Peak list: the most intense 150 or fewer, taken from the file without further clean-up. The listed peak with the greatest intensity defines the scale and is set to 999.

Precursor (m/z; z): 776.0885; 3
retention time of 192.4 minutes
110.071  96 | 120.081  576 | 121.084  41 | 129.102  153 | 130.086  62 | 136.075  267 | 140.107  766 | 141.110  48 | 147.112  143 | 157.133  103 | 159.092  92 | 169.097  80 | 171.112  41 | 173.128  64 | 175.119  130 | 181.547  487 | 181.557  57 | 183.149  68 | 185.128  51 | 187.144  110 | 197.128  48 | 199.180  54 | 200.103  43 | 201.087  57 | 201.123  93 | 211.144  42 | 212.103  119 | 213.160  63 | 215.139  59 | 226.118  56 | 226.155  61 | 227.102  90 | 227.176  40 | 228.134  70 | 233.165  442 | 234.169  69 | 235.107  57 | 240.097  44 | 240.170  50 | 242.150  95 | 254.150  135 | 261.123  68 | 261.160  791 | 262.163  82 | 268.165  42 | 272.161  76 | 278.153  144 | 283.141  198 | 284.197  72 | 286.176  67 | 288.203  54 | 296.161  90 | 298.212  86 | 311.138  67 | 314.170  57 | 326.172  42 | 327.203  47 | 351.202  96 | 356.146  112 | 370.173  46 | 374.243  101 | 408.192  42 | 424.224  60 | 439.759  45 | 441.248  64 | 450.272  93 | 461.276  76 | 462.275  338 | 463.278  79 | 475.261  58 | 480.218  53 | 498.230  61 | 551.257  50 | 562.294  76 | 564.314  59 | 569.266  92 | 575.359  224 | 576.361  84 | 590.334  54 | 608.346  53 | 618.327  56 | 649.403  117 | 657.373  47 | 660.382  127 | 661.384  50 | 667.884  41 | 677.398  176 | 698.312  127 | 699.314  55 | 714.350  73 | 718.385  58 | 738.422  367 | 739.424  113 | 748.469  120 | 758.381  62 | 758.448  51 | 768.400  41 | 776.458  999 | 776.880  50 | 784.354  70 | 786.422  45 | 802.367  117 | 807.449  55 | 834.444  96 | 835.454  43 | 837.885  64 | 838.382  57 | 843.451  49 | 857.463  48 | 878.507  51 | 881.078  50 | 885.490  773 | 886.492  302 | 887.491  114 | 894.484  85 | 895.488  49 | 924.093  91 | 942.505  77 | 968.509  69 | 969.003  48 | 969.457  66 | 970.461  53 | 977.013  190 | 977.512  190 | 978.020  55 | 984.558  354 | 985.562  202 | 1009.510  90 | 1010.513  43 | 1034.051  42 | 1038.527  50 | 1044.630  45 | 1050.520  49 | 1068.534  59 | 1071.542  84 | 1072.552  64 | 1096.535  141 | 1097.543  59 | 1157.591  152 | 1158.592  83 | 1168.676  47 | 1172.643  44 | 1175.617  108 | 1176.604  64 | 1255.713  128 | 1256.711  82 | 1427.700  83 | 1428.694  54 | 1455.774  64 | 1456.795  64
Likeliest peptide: FLIPNASQAESK[Propionyl]VFYLK[Propionyl]MK
Posterior probability: 0.90
Chemical formula: C110H172N24O29S
Calculated monoisotopic mass: 2325.2443 Da
Error: -0.3 ppm
Explained intensity: 48%
Bonds covered: 12 of 18
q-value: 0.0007
Measured neutral mass: 2325.244 Da
Stretches of unproven order: F1-L2, P4-A9
Labelled peaks: 261.160 [b2], 885.490 [y6], 120.081 [Imm-F], 233.165 [a2], 738.422 [y5], 984.558 [y7], 462.275 [y3], 886.492 [y6 13C], 136.075 [Imm-Y], 575.359 [y4], 985.562 [y7 13C], 283.141 [internal PNA], 977.013 [y16^2], 977.512 [y16^2 13C], 129.102 [y1-H2O], 278.153 [y2], 147.112 [y1], 254.150 [internal SK[Propionyl]-H2O], 1255.713 [y9], 212.103 [internal PN], 887.491 [y6 13C2], 739.424 [y5 13C], 374.243 [b3], 569.266 [internal PNASQA], 298.212 [internal LK[Propionyl]], 1071.542 [b10], 576.361 [y4 13C], 262.163 [b2 13C], 1256.711 [y9 13C], 463.278 [y3 13C], 942.505 [b9], 272.161 [internal SK[Propionyl]], 461.276 [internal YLK[Propionyl]], 284.197 [internal K[Propionyl]V], 234.169 [a2 13C], 261.123 [y2-NH3], 183.149 [internal IP-CO], 311.138 [internal FY], 1072.552 [b10 13C], 130.086 [y1-NH3], 498.230 [internal PNASQ], 424.224 [internal FYL], 201.087 [internal AE], 978.020 [y16^2 13C2], 199.180 [internal LI-CO], 608.346 [internal FYLK[Propionyl]], 1168.676 [y8], 370.173 [internal PNAS], 200.103 [internal QA], 211.144 [internal IP], 121.084 [Imm-F 13C], 227.176 [internal LI]

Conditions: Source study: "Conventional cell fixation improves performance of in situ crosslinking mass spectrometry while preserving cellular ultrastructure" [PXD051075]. The study's record names Escherichia coli and Homo sapiens. Experimental condition: strain: A549; material: cells; treatment: no fixation; dose: 1 mM labeling reagent; time: 30 min labeling; medium: Ham's F-12K with 10% FBS. The peptides come from proteins digested with trypsin. The spectra come from Orbitrap Eclipse, and fragmentation was by HCD.